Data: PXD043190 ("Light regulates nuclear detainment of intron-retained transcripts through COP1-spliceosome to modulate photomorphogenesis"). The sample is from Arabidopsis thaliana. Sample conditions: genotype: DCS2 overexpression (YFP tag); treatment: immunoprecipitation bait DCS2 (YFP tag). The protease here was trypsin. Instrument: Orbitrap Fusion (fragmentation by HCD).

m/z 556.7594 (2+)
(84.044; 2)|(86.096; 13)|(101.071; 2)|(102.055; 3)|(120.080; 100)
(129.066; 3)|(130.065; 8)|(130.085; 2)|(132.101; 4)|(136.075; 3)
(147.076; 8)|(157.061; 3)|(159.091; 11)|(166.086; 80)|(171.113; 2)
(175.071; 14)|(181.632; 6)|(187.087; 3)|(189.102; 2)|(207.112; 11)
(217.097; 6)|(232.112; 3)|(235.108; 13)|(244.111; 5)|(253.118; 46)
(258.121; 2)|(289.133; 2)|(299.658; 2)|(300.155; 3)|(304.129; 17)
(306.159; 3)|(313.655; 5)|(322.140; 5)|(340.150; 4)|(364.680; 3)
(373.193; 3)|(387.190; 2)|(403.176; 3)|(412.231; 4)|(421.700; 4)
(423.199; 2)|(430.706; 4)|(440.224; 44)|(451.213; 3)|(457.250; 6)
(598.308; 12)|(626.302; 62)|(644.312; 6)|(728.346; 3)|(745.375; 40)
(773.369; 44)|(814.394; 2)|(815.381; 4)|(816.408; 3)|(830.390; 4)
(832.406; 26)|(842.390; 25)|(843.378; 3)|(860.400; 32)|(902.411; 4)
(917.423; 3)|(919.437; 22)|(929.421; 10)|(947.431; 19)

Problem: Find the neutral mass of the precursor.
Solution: 1111.504 Da. Working: subtract the proton mass 1.00728 from the m/z, then multiply by 2.

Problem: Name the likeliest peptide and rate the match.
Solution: RGPEWFSSF - 98%

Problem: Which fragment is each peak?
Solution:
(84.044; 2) [imm E-H2O]|(86.096; 13) [?]|(101.071; 2) [?]|(102.055; 3) [imm E]|(120.080; 100) [imm F]
(129.066; 3) [?]|(130.065; 8) [?]|(130.085; 2) [?]|(132.101; 4) [?]|(136.075; 3) [?]
(147.076; 8) [internal-SS-CO]|(157.061; 3) [internal-SS-H2O]|(159.091; 11) [imm W]|(166.086; 80) [y1]|(171.113; 2) [?]
(175.071; 14) [internal-SS]|(181.632; 6) [?]|(187.087; 3) [?]|(189.102; 2) [?]|(207.112; 11) [?]
(217.097; 6) [?]|(232.112; 3) [?]|(235.108; 13) [y2-H2O]|(244.111; 5) [?]|(253.118; 46) [y2]
(258.121; 2) [?]|(289.133; 2) [?]|(299.658; 2) [?]|(300.155; 3) [?]|(304.129; 17) [?]
(306.159; 3) [?]|(313.655; 5) [b5²⁺]|(322.140; 5) [y3-H2O]|(340.150; 4) [y3]|(364.680; 3) [?]
(373.193; 3) [?]|(387.190; 2) [b6²⁺]|(403.176; 3) [?]|(412.231; 4) [a4]|(421.700; 4) [b7-H2O²⁺]
(423.199; 2) [b4-NH3]|(430.706; 4) [b7²⁺]|(440.224; 44) [b4]|(451.213; 3) [?]|(457.250; 6) [?]
(598.308; 12) [a5]|(626.302; 62) [b5]|(644.312; 6) [?]|(728.346; 3) [?]|(745.375; 40) [a6]
(773.369; 44) [b6]|(814.394; 2) [?]|(815.381; 4) [?]|(816.408; 3) [?]|(830.390; 4) [?]
(832.406; 26) [a7]|(842.390; 25) [b7-H2O]|(843.378; 3) [b7-NH3]|(860.400; 32) [b7]|(902.411; 4) [?]
(917.423; 3) [?]|(919.437; 22) [a8]|(929.421; 10) [b8-H2O]|(947.431; 19) [b8]

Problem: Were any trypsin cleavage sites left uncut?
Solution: 1 in total, after R1.

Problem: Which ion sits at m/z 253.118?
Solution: That peak, m/z 253.118, is y2: the last 2 residues (SF), charge 1+.